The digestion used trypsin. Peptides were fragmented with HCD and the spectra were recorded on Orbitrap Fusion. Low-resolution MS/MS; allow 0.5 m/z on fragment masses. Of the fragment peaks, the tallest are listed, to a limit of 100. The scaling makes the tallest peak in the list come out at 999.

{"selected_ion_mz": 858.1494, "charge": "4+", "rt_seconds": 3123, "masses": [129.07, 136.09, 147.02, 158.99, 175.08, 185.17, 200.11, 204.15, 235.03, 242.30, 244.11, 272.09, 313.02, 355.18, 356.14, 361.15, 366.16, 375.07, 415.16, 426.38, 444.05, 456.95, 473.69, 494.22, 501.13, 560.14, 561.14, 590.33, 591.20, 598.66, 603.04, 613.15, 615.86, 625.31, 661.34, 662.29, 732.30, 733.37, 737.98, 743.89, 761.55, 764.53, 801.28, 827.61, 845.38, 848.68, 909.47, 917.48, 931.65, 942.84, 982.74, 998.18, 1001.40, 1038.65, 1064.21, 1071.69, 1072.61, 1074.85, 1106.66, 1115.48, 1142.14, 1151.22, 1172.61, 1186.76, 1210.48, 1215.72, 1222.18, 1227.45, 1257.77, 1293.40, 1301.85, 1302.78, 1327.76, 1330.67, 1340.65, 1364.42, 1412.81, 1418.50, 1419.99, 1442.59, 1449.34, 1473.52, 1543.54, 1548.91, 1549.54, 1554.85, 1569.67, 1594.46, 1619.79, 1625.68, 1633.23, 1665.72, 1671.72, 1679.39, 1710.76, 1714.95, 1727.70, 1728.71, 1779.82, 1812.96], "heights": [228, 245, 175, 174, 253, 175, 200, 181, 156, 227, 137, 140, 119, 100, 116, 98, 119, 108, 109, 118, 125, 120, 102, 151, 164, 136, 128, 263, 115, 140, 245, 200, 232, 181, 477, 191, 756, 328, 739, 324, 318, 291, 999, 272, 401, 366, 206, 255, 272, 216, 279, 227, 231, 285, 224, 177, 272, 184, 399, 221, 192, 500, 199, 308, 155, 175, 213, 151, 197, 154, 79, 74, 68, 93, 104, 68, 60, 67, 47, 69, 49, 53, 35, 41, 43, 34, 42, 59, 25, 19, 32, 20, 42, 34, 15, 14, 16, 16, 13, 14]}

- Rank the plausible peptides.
  * MEAERLAQM[Oxidation]QQLSHQDDDSAAAAALAAQTGER (0.95)

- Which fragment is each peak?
  175.08 -> y1, 361.15 -> y3, 590.33 -> y5, 661.34 -> y6, 732.30 -> y7, 845.38 -> y8, 494.22 -> y10 2+, 1549.54 -> y29 2+, 801.28 -> b7, 603.04 -> b10 2+, 1115.48 -> b19 2+, 743.89 -> b19 3+, 1151.22 -> b20 2+, 1186.76 -> b21 2+, 1222.18 -> b22 2+, 1257.77 -> b23 2+, 1293.40 -> b24 2+, 1779.82 -> b15-H2O, 1106.66 -> b19-H2O 2+, 1142.14 -> b20-H2O 2+, 1340.65 -> b25-H2O 2+, 1554.85 -> b30-H2O 2+, 591.20 -> y5 isotope, 662.29 -> y6 isotope, 733.37 -> y7 isotope

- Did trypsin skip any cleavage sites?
  After R5; 1 in total.